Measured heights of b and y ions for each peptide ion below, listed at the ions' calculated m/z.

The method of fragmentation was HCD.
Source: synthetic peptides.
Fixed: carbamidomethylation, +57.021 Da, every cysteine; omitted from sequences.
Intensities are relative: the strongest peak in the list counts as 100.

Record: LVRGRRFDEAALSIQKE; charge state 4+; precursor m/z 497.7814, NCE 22
148.060 / 21 y1+, 259.153 / 3 y4++, 276.155 / 34 y2+, 302.669 / 10 y5++
334.198 / 76 b8+++, 359.211 / 8 y6++, 377.212 / 12 b9+++, 400.891 / 9 b10+++
404.214 / 14 y3+, 424.570 / 36 b11+++, 462.265 / 73 b12+++, 491.276 / 62 b13+++
494.769 / 1 y9++, 500.794 / 5 b8++, 517.298 / 14 y4+, 528.970 / 26 b14+++
571.657 / 100 b15+++, 600.833 / 2 b10++, 604.330 / 31 y5+, 614.355 / 21 b16+++
636.352 / 20 b11++, 692.894 / 11 b12++, 717.414 / 4 y6+, 736.410 / 7 b13++
788.451 / 1 y7+, 792.952 / 14 b14++, 856.981 / 2 b15++, 988.531 / 8 y9+

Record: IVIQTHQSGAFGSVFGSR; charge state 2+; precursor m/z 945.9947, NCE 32
175.119 / 12 y1+, 213.160 / 59 b2+, 262.151 / 3 y2+, 319.172 / 12 y3+
326.244 / 13 b3+, 454.302 / 4 b4+, 466.241 / 18 y4+, 555.350 / 8 b5+
565.309 / 4 y5+, 600.294 / 2 y12++, 652.341 / 6 y6+, 668.823 / 32 y13++
692.409 / 10 b6+, 719.347 / 20 y14++, 783.376 / 12 y15++, 820.468 / 16 b7+
839.918 / 45 y16++, 856.431 / 21 y8+, 889.453 / 8 y17++, 907.500 / 6 b8+
927.468 / 11 y9+, 964.521 / 2 b9+, 984.490 / 41 y10+, 1035.558 / 9 b10+
1071.522 / 100 y11+, 1199.580 / 73 y12+, 1239.648 / 2 b12+, 1326.680 / 2 b13+
1336.639 / 58 y13+, 1437.687 / 38 y14+, 1565.745 / 16 y15+, 1572.817 / 2 b15+
1678.830 / 7 y16+

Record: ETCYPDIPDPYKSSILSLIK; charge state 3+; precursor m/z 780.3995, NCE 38
147.113 / 92 y1+, 231.098 / 18 b2+, 260.197 / 84 y2+, 373.281 / 24 y3+
391.128 / 51 b3+, 460.313 / 49 y4+, 573.397 / 28 y5+, 624.882 / 100 y11++
682.395 / 14 y12++, 686.481 / 13 y6+, 730.922 / 61 y13++, 773.513 / 23 y7+
787.464 / 16 y14++, 860.545 / 80 y8+, 893.503 / 24 y16++, 988.640 / 52 y9+
1151.703 / 14 y10+, 1248.756 / 88 y11+, 1460.836 / 42 y13+